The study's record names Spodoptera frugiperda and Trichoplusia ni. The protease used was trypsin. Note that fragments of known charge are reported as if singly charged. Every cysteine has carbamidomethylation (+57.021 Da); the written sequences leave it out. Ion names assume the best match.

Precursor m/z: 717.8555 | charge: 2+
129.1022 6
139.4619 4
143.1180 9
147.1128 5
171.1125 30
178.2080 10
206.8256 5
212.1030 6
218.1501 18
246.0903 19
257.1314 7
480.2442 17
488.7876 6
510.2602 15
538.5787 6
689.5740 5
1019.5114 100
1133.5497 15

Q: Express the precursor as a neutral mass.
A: 1433.696 Da, calculated as (m/z − 1.00728) × 2.

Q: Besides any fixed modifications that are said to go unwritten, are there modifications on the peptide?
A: No modification to report.

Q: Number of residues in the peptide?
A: It contains 13 residues.

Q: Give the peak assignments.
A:
147.1128 y1 +K
218.1501 y2 +A
480.2442 y4 +FD
1019.5114 y9
510.2602 y9++
1133.5497 y10 +N
171.1125 b2 +VA
129.1022 y1-H2O
143.1180 a2
212.1030 int. NP
246.0903 int. MN

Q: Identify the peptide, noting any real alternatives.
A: VAMNPNNTIFDAK - almost certain, 99%

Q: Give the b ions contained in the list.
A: b2.

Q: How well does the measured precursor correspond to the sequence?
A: Calculated m/z: 717.8559; error: -0.6 ppm.

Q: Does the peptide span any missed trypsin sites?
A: None were missed.